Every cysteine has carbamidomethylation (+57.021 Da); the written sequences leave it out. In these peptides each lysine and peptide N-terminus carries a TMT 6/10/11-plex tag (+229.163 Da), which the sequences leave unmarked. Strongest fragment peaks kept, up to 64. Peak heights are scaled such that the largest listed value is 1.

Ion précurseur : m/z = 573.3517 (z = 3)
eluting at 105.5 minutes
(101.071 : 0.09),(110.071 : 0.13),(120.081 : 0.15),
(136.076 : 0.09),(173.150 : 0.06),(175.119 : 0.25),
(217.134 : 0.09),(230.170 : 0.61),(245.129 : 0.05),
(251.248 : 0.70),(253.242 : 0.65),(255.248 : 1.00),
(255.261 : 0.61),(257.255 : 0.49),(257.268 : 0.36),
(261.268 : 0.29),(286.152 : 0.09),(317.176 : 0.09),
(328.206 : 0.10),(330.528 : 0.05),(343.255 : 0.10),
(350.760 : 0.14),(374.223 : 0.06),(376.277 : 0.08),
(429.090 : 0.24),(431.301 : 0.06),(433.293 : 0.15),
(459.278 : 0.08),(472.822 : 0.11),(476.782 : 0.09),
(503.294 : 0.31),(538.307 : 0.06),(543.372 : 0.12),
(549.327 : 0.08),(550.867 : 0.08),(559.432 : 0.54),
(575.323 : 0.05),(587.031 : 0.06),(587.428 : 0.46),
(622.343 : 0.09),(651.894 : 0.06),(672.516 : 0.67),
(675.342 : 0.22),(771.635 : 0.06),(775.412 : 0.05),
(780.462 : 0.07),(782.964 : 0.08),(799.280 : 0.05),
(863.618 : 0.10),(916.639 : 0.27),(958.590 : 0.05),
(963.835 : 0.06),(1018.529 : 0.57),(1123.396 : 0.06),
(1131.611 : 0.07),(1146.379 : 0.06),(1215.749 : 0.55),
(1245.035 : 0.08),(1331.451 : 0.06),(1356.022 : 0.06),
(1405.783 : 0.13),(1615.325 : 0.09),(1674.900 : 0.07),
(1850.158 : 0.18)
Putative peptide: KIPFVGDSIQR (99%)
Mods: only the fixed ones | Chemical formula: C73[13C]8H134N18[15N]2O20 | Explained intensity: 39% | Organism: Cyprinodon variegatus
Annotated peaks:
m/z 101.071: Q immonium
m/z 120.081: F immonium
m/z 175.119: y1
m/z 230.170: intact tag
m/z 286.152: y2-17
m/z 350.760: b2(2+)
m/z 472.822: b4(2+)
m/z 503.294: y4
m/z 550.867: b6(2+)
m/z 559.432: a1
m/z 587.428: b1
m/z 651.894: b8(2+)
m/z 672.516: a2
m/z 675.342: y6
m/z 1018.529: y9
m/z 1131.611: y10
m/z 1215.749: b7

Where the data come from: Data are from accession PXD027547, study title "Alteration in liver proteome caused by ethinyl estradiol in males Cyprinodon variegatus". Sample source (organism): Cyprinodon variegatus. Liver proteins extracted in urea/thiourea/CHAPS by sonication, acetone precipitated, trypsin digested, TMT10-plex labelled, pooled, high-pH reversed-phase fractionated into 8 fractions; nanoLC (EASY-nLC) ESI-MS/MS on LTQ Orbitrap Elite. Sample details: run type: fraction series; material: liver; sex: male; TMT mix: 5 ethinyl estradiol 100 ng/L pools and 5 solvent control (DMSO) pools; time: 7 days exposure. Digested with trypsin. Instrument: LTQ Orbitrap Elite.